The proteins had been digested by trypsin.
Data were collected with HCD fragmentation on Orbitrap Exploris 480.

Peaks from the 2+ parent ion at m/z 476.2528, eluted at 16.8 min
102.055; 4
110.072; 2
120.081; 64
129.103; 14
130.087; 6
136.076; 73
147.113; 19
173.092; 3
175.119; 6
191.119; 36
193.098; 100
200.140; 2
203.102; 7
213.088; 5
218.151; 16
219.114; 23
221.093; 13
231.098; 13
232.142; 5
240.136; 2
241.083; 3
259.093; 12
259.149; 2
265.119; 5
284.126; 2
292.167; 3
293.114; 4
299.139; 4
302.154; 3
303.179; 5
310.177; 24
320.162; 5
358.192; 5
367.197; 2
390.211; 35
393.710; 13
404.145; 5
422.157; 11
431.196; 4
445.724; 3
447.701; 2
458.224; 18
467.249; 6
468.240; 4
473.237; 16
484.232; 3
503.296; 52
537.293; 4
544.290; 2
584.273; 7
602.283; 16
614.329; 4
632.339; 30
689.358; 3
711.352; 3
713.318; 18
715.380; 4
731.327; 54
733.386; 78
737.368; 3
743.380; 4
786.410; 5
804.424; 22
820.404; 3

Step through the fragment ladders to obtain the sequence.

A precursor at m/z 476.2528 with charge 2+ means a neutral mass of 950.491 Da.

With water plus a proton (19.018) as the starting point, the y ladder from the C-terminus reads:
y1 175.119: +156.101 = R
y2 232.142: +57.023 = G
y3 303.179: +71.037 = A
y4 390.211: +87.032 = S
y5 503.296: +113.085 = L/I
y6 632.339: +129.043 = E
y7 733.386: +101.047 = T
y8 804.424: +71.038 = A
Between the last y ion and the whole peptide (MH+): 147.07 = F

The b ladder begins at 1.007 (a proton) and is read from the N-terminus:
b2 219.114: +218.107 = a gap, perhaps A + F
b3 320.162: +101.048 = T

Assigned peptide FATELSAGR, theoretical mass 950.482 Da. These steps cannot tell L from I.

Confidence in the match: 99%
Identified fragments: {"175.12": "y1 +R", "232.14": "y2 +G", "303.18": "y3 +A", "390.21": "y4 +S", "503.30": "y5 +L", "632.34": "y6 +E", "733.39": "y7 +T", "367.20": "y7++", "804.42": "y8 +A", "219.11": "b2 +FA", "320.16": "b3 +T", "614.33": "y6-H2O", "715.38": "y7-H2O", "358.19": "y7-H2O++", "786.41": "y8-H2O", "393.71": "y8-H2O++", "302.15": "b3-H2O", "431.20": "b4-H2O", "191.12": "a2", "292.17": "a3", "467.25": "parent-H2O++", "173.09": "int. AT", "203.10": "int. TE-CO", "213.09": "int. TE-H2O", "231.10": "int. TE", "102.06": "immonium E", "120.08": "immonium F"}